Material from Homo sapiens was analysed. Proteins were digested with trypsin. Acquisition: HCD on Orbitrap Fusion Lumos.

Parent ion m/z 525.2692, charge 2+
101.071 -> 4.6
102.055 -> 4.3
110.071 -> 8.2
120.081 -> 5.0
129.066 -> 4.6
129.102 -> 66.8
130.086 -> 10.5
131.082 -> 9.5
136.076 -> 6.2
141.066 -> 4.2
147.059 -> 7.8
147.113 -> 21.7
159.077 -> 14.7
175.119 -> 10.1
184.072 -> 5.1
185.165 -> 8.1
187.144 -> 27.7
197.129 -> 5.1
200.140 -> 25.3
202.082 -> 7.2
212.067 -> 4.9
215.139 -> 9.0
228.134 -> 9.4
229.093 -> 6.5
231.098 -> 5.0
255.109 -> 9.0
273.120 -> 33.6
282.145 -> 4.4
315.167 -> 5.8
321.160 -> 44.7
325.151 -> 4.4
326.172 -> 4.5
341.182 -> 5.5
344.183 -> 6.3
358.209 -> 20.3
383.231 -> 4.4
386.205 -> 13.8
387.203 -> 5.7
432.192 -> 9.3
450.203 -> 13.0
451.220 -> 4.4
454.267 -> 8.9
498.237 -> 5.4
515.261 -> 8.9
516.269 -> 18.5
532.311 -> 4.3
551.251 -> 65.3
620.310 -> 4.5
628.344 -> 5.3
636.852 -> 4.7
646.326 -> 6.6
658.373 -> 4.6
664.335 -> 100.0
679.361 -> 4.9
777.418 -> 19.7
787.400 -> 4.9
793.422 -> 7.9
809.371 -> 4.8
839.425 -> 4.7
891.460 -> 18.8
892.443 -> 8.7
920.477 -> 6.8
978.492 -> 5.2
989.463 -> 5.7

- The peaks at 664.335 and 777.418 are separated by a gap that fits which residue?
  Gap: 113.083 | Match: leucine or isoleucine (L/I) | Residue mass: 113.084

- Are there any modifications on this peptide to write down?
  Yes, this peptide carries propionamide on C8.

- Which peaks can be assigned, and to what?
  {"664.335": "y5", "129.102": "y1-H2O", "551.251": "y4", "321.160": "y2", "273.120": "b3", "187.144": "int. IT-CO", "200.140": "int. NI-CO", "147.113": "y1", "358.209": "a4", "777.418": "y6", "891.460": "y7", "516.269": "p-H2O++", "159.077": "b2", "386.205": "b4", "450.203": "y3", "130.086": "y1-NH3", "131.082": "a2", "228.134": "int. NI", "432.192": "y3-H2O", "215.139": "int. IT", "255.109": "b3-H2O", "202.082": "int. SN", "646.326": "y5-H2O", "344.183": "int. ITE", "315.167": "int. SNI", "978.492": "y8", "184.072": "int. SN-H2O", "197.129": "int. IT-H2O", "231.098": "int. TE", "326.172": "int. ITE-H2O", "102.055": "immonium E", "141.066": "b2-H2O"}

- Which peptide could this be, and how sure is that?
  ASNIITEC(pam)K, 90%